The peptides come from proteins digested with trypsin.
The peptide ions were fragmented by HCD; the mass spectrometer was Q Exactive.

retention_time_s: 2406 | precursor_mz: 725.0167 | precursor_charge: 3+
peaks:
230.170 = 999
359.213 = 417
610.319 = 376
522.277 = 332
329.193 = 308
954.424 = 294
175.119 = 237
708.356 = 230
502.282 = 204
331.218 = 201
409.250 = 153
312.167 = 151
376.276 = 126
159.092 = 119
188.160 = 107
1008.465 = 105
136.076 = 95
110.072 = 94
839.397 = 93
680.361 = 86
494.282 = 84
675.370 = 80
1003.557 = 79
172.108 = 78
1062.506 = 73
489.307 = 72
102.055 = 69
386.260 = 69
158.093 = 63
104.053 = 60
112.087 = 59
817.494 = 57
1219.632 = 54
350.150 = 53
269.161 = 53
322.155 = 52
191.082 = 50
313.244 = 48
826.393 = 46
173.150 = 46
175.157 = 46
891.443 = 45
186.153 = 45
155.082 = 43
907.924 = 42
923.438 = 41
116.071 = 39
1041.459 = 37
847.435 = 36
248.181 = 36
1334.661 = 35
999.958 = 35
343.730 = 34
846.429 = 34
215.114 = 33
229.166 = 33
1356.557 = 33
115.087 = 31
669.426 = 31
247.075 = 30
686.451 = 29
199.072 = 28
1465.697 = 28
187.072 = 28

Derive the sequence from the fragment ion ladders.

The 3+ precursor ion, m/z 725.0167, has neutral mass 2172.028 Da.

Beginning at water plus a proton (19.018), read the y ions from the C-terminus:
y1 175.119: +156.101 = R
y3 329.193: +154.074 = a gap consistent with G + P
y4 686.451: +357.258 = K(+229.16)
y5 817.494: +131.043 = M
y ion 1003.557: +186.063 = a gap consistent with W, or A + D, or E + G
y ion 1219.632: +216.075 = a gap consistent with D + T, or E + S
y ion 1334.661: +115.029 = D
y ion 1465.697: +131.036 = M
From the final y ion to the full peptide (MH+): 707.34 = a gap that this step does not resolve

b series, N-terminal residue first, counted from a proton (1.007):
b1 359.213: +358.206 = E with the terminal +229.16
b2 522.277: +163.064 = Y
b3 708.356: +186.079 = W
b4 839.397: +131.041 = M
b5 954.424: +115.027 = D
b6 1041.459: +87.035 = S
b ion 1356.557: +315.098 = a gap that this step does not resolve

Given the precursor mass, the b ion at 1041.459 and the y ion at 1003.557 break bonds that are 129.03 apart: E

That gives (+229.16)-EYWMDSE{186.063}MK(+229.16){154.074}R; these steps do not settle the rest.

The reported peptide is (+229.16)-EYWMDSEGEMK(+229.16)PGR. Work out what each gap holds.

186.063: GE, 186.064 by calculation
154.074: PG, 154.074 by calculation
The whole peptide comes to 2172.039 Da, against 2172.028 measured.

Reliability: 0.90
Annotation:
- 175.119: y1
- 329.193: y3
- 686.451: y4
- 343.730: y4^2+
- 817.494: y5
- 409.250: y5^2+
- 1003.557: y7
- 502.282: y7^2+
- 1219.632: y9
- 610.319: y9^2+
- 1334.661: y10
- 1465.697: y11
- 826.393: y12^2+
- 907.924: y13^2+
- 359.213: b1
- 522.277: b2
- 708.356: b3
- 839.397: b4
- 954.424: b5
- 1041.459: b6
- 1356.557: b9
- 158.093: y1-NH3
- 215.114: y2-NH3
- 312.167: y3-NH3
- 669.426: y4-NH3
- 331.218: a1
- 494.282: a2
- 680.361: a3
- 155.082: PG internal
- 187.072: EG internal
- 247.075: MD internal
- 322.155: YW-CO internal
- 350.150: YW internal
- 489.307: MK(+229.16) internal
- 675.370: GEMK(+229.16) internal
- 102.055: E immonium
- 104.053: M immonium
- 112.087: R-NH3 immonium
- 136.076: Y immonium
- 159.092: W immonium
- 230.170: cleaved tag